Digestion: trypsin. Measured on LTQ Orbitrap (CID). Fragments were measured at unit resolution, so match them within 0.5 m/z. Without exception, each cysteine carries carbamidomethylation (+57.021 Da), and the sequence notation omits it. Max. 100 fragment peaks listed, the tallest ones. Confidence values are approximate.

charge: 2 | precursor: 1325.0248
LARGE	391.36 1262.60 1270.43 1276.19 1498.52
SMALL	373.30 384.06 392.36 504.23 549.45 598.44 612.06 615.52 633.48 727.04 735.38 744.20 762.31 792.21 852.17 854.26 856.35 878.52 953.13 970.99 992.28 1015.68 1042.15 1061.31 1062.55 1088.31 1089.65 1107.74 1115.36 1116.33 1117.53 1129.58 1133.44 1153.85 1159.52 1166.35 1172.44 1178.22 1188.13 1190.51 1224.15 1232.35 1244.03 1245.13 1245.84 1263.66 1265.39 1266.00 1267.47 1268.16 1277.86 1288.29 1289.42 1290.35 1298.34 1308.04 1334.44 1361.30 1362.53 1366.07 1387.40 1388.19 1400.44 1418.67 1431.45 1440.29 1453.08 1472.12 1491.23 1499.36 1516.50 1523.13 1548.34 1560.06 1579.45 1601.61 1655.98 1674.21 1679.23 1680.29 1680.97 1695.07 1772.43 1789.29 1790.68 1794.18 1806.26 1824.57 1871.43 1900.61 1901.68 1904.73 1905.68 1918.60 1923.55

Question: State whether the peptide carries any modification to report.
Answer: Affirmative: phosphorylation on S13.

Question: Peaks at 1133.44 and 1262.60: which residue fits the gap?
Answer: The residue mass of glutamate (E) is 129.04, which matches the gap of 129.16.

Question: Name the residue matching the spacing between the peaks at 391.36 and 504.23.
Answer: Difference 112.87, in line with leucine or isoleucine (L/I) (residue mass 113.08).

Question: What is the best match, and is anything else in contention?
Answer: YGVYEDENYEVES(ph)DDEEIPFK
Estimated confidence: near certain

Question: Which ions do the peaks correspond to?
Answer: {"391.36": "y3", "392.36": "y3 M+1", "504.23": "y4", "612.06": "b5", "762.31": "y6", "856.35": "b7", "992.28": "y8", "1115.36": "b9-H2O", "1116.33": "b9-NH3", "1117.53": "b9-NH3 M+1", "1133.44": "b9", "1159.52": "y9", "1190.51": "y10-H3PO4", "1262.60": "b10", "1263.66": "b10 M+1", "1270.43": "y10-H2O", "1276.19": "parent-H3PO4++", "1289.42": "y11-H3PO4", "1290.35": "y11-H3PO4 M+1", "1387.40": "y11", "1418.67": "y12-H3PO4", "1498.52": "y12-H2O", "1499.36": "y12-H2O M+1", "1772.43": "b14", "1824.57": "y15-H3PO4", "1904.73": "y15-H2O", "1918.60": "b16-H3PO4"}

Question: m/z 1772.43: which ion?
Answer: You are looking at b14 at m/z 1772.43, which corresponds to the first 14 residues (YGVYEDENYEVESD), charge 1+.

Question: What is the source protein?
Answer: RING finger protein 113A (Rnf113a2, Q9D7A3), residues 241 to 261.

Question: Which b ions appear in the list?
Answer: b5, b7, b9, b10 and b14.

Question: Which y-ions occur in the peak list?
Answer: y3, y4, y6, y8, y9 and y11.